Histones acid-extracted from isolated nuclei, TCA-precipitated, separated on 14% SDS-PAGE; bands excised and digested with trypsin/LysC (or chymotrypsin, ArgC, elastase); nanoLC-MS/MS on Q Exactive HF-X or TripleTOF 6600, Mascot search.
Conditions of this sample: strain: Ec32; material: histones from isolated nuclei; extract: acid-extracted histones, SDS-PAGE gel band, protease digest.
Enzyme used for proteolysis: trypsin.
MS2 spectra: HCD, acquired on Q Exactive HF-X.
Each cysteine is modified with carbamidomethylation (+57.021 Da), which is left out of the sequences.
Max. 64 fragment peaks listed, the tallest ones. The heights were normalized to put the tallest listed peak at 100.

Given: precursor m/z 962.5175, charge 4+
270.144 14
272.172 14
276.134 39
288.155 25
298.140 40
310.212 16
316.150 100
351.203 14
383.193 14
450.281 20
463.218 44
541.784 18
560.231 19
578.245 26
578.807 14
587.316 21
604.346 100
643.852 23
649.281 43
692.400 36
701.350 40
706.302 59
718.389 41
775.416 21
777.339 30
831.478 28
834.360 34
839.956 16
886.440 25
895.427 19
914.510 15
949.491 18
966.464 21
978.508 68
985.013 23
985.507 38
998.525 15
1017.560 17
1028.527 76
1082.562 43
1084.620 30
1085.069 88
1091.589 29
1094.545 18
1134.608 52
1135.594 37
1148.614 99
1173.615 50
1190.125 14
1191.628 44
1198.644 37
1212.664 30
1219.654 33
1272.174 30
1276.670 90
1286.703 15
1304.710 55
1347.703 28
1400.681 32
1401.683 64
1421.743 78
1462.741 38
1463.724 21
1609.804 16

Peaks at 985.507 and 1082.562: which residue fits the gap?
With a residue mass of 97.053, proline (P) matches the gap of 97.055.

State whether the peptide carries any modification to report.
None to report.

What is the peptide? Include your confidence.
LPVPVGEPLDSSIFQVISANSFKPIEPVSSFDKFR
Chance of being right: 98%

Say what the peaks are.
- 270.144: internal SSI-H2O
- 288.155: internal SSI
- 298.140: internal LDS-H2O
- 310.212: b3
- 316.150: internal LDS
- 383.193: internal PVGE
- 450.281: y3
- 541.784: y9(2+)
- 692.400: b7
- 775.416: y13(2+)
- 839.956: y14-H2O(2+)
- 886.440: y7
- 949.491: y16(2+)
- 985.013: y17(2+)
- 985.507: y8
- 1017.560: b10
- 1028.527: y18(2+)
- 1082.562: y9
- 1085.069: y19(2+)
- 1134.608: y20(2+)
- 1173.615: b12-H2O
- 1190.125: y21-NH3(2+)
- 1191.628: b12
- 1198.644: y21(2+)
- 1272.174: y22(2+)
- 1286.703: b13-H2O
- 1304.710: b13
- 1421.743: y12

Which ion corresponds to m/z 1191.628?
The peak at m/z 1191.628 is assigned to b12, which represents the first 12 residues (LPVPVGEPLDSS), charge 1+.

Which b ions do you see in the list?
b3, b7, b10, b12 and b13.

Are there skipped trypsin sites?
1, C-terminal to K33.